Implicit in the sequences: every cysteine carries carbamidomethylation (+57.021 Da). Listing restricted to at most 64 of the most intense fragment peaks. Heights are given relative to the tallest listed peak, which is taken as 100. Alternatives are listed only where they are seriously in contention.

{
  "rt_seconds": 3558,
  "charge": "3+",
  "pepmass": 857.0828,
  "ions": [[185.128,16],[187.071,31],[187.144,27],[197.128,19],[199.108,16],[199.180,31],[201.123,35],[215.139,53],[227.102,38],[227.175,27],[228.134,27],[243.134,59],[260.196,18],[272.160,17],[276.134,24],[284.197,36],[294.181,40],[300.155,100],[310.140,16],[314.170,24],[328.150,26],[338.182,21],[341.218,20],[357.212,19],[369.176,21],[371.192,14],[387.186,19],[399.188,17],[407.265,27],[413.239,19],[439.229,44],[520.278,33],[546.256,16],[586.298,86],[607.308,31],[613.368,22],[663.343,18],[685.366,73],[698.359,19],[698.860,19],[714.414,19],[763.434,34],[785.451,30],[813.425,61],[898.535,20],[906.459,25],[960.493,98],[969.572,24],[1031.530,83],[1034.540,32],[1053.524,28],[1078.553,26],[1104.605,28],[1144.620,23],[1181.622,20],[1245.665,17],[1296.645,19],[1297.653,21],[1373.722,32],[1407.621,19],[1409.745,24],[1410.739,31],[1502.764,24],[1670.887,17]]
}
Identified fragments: 338.182 (y2 +YR), 439.229 (y3 +T), 586.298 (y4 +F), 685.366 (y5 +V), 813.425 (y6 +Q), 960.493 (y7 +F), 1031.530 (y8 +A), 1144.620 (y9 +L), 1245.665 (y10 +T), 1373.722 (y12 +GA), 1502.764 (y13 +E), 284.197 (b3 +GIL), 413.239 (b4 +E), 1407.621 (b14-H2O), 314.170 (LEA internal), 357.212 (ATLA internal)
Possible sequences:
1. GILEAMEEGHEGATLAFQVFTYR	0.99
Modified residues: none
Calculated monoisotopic mass: 2568.2319 Da
Share of listed intensity explained: 34%
Source protein: Acetate kinase (ackA, B6ESI8)
Residues the ladder does not order: G1-L3, A5-H10, G12-A13, Y22-R23
Probably co-isolated: LGELSPETAFILDKFGLESPEFK [z=3] - 294.181 (y2), 300.155 (b3), 520.278 (y4), 607.308 (y5), 906.459 (y8), 1053.524 (y9), 1181.622 (y10), 1296.645 (y11)

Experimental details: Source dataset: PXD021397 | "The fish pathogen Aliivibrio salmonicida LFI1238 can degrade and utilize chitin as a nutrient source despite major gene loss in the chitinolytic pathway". Material from Aliivibrio salmonicida LFI1238 was analysed. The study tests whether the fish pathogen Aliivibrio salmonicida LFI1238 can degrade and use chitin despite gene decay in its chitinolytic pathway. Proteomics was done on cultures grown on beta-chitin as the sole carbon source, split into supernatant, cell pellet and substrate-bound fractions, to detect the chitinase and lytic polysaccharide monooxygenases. The sample: strain: LFI1238; medium: minimal medium with 1% beta-chitin as sole carbon source; time: mid-exponential phase. Enzyme used for proteolysis: trypsin. The fragmentation method was HCD, and the measurements were made on Q Exactive.